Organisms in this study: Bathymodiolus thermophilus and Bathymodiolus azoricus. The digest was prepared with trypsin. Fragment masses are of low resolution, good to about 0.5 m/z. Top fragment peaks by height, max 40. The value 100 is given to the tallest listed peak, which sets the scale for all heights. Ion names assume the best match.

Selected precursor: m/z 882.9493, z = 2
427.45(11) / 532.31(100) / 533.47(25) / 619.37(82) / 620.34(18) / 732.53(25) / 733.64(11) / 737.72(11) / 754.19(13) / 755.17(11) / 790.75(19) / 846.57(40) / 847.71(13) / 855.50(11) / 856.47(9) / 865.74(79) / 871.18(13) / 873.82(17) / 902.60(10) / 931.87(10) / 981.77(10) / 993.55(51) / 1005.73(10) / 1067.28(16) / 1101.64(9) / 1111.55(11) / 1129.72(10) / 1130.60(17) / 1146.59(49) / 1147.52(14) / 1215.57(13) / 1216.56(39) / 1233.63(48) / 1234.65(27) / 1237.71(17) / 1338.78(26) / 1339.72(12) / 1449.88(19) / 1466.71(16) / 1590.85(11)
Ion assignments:
ion	m/z
y4	532.31
y5	619.37
y8	993.55
b10	1146.59
b11	1233.63
y7	846.57
b11-NH3	1216.56
b11+i	1234.65
y11	1338.78
y6	732.53
y4+i	533.47
y13²⁺	790.75
y5+i	620.34
p-H2O²⁺	873.82
y10	1237.71
y12	1466.71
b10+i	1147.52
y7+i	847.71
b11-H2O	1215.57
y11+i	1339.72
b4	427.45
b14	1590.85
y6+i	733.64
Peptide: ANLQTDEFNLSPFLR
ID confidence: 99%
Alternative assignments: none close
Modifications: none
Theoretical neutral mass: 1763.8842 Da
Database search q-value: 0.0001
Measured neutral mass: 1763.884 Da